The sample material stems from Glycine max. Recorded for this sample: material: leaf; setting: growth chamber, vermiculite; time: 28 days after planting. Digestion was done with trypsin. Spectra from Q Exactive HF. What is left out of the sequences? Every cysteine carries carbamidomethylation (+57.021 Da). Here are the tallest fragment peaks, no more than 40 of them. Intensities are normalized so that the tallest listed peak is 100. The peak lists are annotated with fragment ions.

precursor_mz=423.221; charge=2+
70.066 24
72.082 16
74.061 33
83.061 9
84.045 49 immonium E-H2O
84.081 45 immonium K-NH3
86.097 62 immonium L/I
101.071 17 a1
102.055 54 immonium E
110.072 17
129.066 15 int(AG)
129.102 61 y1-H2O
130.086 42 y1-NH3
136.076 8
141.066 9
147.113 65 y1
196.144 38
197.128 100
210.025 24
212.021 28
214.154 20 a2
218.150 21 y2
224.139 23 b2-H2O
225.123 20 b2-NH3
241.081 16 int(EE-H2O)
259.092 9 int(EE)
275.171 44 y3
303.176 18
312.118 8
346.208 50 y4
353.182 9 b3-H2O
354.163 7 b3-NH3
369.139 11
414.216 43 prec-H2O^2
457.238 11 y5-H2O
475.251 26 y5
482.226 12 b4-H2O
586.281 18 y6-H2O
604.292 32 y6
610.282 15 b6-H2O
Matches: {"QLEEAGAK": "99%"}
PTMs: none
Molecular formula: C35H60N10O14
Monoisotopic mass: 844.4290 Da
Intensity explained: 70%
Order not fixed by the main ion series: Q1-L2